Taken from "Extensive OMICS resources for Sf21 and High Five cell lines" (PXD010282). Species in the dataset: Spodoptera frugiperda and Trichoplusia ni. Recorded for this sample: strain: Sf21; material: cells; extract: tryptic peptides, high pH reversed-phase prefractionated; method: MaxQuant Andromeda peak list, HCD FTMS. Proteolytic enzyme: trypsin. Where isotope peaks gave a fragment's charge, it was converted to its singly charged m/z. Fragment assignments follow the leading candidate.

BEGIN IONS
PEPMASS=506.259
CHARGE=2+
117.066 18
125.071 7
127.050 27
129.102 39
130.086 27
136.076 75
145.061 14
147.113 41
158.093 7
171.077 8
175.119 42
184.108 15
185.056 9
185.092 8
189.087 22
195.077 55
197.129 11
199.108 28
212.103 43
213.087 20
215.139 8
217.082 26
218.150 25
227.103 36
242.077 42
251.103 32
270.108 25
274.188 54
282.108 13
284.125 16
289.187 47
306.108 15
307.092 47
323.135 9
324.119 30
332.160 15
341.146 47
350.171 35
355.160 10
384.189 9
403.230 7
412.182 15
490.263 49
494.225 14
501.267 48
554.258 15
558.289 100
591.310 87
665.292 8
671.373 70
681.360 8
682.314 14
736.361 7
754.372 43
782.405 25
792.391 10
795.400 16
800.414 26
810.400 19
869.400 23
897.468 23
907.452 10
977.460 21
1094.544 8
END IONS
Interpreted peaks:
147.113  y1
218.150  y2
289.187  y3
501.267  y5
558.289  y6
671.373  y7
800.414  y8
897.468  y9
212.103  b2
341.146  b3
129.102  y1-H2O
130.086  y1-NH3
782.405  y8-H2O
195.077  b2-NH3
323.135  b3-H2O
324.119  b3-NH3
494.225  b5-NH3
184.108  a2
270.108  int. GPD
284.125  int. PDA
355.160  int. PDAA
Best match: NPELGPDAAK
Match probability: 99%
Other possibilities: none close
Modifications: none
Chemical formula: C43H70N12O16
Explained intensity: 43%
Cleavages seen: 8 of 9
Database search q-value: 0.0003
Precursor neutral mass: 1010.503 Da